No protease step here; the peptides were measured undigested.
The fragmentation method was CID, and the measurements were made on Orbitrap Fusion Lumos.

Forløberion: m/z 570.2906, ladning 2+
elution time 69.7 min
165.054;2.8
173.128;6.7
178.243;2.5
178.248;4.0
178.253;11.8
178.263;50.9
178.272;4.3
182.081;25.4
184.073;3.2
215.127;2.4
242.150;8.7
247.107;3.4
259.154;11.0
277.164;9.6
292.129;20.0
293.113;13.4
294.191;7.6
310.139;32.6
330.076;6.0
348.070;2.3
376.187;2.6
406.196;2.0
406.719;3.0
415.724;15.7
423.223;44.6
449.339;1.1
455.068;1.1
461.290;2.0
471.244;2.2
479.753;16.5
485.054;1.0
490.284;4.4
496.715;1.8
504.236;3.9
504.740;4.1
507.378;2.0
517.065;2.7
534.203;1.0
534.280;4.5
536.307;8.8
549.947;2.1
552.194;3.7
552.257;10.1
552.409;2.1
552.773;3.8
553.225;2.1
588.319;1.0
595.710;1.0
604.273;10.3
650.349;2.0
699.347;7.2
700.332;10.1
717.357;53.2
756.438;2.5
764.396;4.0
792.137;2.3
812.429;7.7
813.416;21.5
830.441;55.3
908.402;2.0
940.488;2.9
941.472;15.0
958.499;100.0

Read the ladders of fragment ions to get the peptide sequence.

With a charge of 2+, the precursor at m/z 570.2906 amounts to 1138.567 Da as a neutral molecule.

Reading from the C-terminal end, the y series starts at water plus a proton (19.018):
y1 182.081: +163.063 = Y
y2 310.139: +128.058 = Q
y3 423.223: +113.084 = L/I
y4 536.307: +113.084 = L/I
y5 650.349: +114.042 = N
y6 764.396: +114.047 = N
Last y ion to MH+: 375.18 = a stretch that the mass alone does not identify

b fragments, read from the N-terminus, starting with one proton (1.007):
b ion 376.187: +375.180 = a stretch that the mass alone does not identify
b ion 604.273: +228.086 = possibly M + P, or N + N (order not shown)
b ion 717.357: +113.084 = L/I
b ion 830.441: +113.084 = L/I
b ion 958.499: +128.058 = Q
From the last b ion to the whole peptide (MH+, less water): 163.06 = Y

Combined: <gap 375.180>NNLLQY. These steps give only the mass of each gap. L is written for L/I.

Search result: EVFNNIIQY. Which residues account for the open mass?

- EVF: calculated 375.179, observed 375.180
Peptide mass: 1138.566 Da (calculated).

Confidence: 99%
Fragment ions:
958.499: b8+
830.441: b7+
717.357: b6+
423.223: y3+
310.139: y2+
182.081: y1+
813.416: b7-NH3+
292.129: y2-H2O+
941.472: b8-NH3+
293.113: y2-NH3+
604.273: b5+
700.332: b6-NH3+
536.307: y4+
242.150: internal-IQ
812.429: b7-H2O+
699.347: b6-H2O+
764.396: y6+
940.488: b8-H2O+
376.187: b3+
406.196: y3-NH3+
650.349: y5+